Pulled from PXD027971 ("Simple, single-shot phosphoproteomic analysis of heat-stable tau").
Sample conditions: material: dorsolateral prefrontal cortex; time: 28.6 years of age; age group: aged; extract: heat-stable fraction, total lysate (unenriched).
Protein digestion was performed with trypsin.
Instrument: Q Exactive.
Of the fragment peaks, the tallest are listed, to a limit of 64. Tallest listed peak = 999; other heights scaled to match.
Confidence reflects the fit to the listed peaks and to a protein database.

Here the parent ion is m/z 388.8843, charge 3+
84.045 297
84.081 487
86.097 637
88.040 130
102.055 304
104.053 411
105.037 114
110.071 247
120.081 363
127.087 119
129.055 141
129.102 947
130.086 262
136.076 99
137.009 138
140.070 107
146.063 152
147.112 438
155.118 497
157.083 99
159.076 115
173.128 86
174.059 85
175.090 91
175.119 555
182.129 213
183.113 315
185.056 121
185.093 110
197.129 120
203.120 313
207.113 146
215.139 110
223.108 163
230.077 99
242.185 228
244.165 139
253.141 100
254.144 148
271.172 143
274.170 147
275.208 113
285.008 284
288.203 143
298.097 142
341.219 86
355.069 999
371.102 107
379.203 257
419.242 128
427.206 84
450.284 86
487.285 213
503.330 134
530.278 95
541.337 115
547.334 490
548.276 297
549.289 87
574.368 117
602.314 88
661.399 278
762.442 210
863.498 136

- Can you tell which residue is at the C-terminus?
  Arginine [R].

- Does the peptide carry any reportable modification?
  No, there is none to report.

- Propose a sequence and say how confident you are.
  VMATTSASLKR
Confidence: very strong

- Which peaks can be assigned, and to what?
  175.12 is y1, 503.33 is y4, 574.37 is y5, 661.40 is y6, 762.44 is y7, 863.50 is y8, 203.12 is a2, 84.08 is immonium K-NH3, 86.10 is immonium L/I, 104.05 is immonium M